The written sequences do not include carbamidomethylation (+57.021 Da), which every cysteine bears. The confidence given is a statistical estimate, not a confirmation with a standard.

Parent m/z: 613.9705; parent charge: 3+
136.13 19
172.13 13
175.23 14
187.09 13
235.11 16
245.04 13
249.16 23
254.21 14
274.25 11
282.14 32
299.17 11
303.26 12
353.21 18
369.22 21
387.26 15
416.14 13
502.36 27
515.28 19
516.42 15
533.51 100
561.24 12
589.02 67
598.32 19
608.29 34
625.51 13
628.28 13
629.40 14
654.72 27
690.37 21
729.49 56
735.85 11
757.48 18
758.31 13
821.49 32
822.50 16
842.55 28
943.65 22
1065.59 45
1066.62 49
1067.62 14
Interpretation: QAVAYLEPFMEEEKR [confident]
Share of listed intensity explained: 58%
Bonds covered: 9 of 14
Observed mass: 1838.890 Da
What each peak is: 175.23 y1, 303.26 y2, 561.24 y4, 690.37 y5, 821.49 y6, 1065.59 y8, 533.51 y8^2, 654.72 y10^2, 735.85 y11^2, 299.17 b3, 589.02 y9-H2O^2, 282.14 b3-NH3, 353.21 b4-NH3, 515.28 b5-H2O, 628.28 b6-H2O, 629.40 b6-NH3, 757.48 b7-H2O, 172.13 a2, 608.29 prec-H2O^3, 136.13 imm(Y), 822.50 y6 iso1

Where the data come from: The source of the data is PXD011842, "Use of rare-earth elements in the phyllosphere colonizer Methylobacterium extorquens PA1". Species sampled: Methylorubrum extorquens PA1. Recorded for this sample: strain: PA1; material: bacterial cells. The digest was prepared with trypsin. MS2 spectra: HCD, acquired on Orbitrap Fusion. Fragment m/z values are accurate only to about 0.5.